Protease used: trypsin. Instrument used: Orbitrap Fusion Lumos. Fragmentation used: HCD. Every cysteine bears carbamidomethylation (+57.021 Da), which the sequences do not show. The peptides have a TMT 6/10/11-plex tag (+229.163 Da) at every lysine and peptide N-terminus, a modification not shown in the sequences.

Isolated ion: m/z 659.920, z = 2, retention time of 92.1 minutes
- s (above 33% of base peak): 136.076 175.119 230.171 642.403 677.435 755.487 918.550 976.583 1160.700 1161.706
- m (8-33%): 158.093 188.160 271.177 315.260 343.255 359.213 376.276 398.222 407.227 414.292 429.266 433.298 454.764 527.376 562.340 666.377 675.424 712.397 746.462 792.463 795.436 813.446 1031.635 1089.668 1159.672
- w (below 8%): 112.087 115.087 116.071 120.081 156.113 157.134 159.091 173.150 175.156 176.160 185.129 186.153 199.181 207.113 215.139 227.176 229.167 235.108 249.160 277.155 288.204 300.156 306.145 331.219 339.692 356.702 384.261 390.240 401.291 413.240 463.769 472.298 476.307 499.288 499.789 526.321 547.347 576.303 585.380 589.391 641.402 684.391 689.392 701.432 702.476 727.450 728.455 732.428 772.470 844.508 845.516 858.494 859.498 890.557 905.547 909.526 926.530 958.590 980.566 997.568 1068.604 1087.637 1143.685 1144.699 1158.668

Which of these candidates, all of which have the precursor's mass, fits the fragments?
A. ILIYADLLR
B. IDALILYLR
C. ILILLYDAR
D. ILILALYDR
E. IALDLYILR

The peptide is IALDLYILR (E).

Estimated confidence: 99%
Peak labels:
cleaved tag: 230.171
y1: 175.119
imm Y: 136.076
b4: 642.403
y5: 677.435
b5: 755.487
b6: 918.550
y8: 976.583
a1: 315.260
b1: 343.255
y2-NH3: 271.177
b2: 414.292
b7: 1031.635
y1-NH3: 158.093
y6: 792.463
b3: 527.376
y7: 905.547
y2: 288.204
internal-AL: 185.129
internal-LY: 277.155
a6: 890.557
internal-ALD: 300.156
internal-AL-CO: 157.134
imm R-NH3: 112.087
internal-ALDL: 413.240
internal-IL-CO: 199.181
y3-NH3: 384.261
internal-LY-CO: 249.160
y3: 401.291
internal-IL: 227.176
internal-LYI: 390.240
Another precursor seems to contribute: ELIAAMLAVR, 2+, precursor 658.40. Ions: b2 472.298, b3 585.380, b5 727.450, y8 844.508, b6 858.494